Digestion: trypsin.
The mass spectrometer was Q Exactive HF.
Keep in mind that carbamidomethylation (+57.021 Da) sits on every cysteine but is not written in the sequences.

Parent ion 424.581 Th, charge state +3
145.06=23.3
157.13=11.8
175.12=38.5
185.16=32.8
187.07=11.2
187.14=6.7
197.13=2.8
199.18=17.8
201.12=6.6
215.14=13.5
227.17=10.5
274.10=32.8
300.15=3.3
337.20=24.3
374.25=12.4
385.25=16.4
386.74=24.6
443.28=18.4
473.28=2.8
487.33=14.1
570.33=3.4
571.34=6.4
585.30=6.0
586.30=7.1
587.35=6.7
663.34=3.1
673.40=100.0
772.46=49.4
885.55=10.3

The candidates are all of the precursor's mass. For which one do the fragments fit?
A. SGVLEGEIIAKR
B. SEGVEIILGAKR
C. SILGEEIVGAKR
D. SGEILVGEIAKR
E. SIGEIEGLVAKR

The answer is SGEILVGEIAKR, option D. Matched fragment ions of the b and y series: 4 for A, 3 for B, 5 for C, 11 for D and 7 for E.

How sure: confident
Fragment annotation: 145.06 b2 | 175.12 y1 | 187.07 internal-GE | 199.18 internal-IL-CO | 227.17 internal-IL | 274.10 b3 | 300.15 internal-GEI | 337.20 y6++ | 374.25 y3 | 386.74 y7++ | 443.28 y8++ | 487.33 y4 | 673.40 y6 | 772.46 y7 | 885.55 y8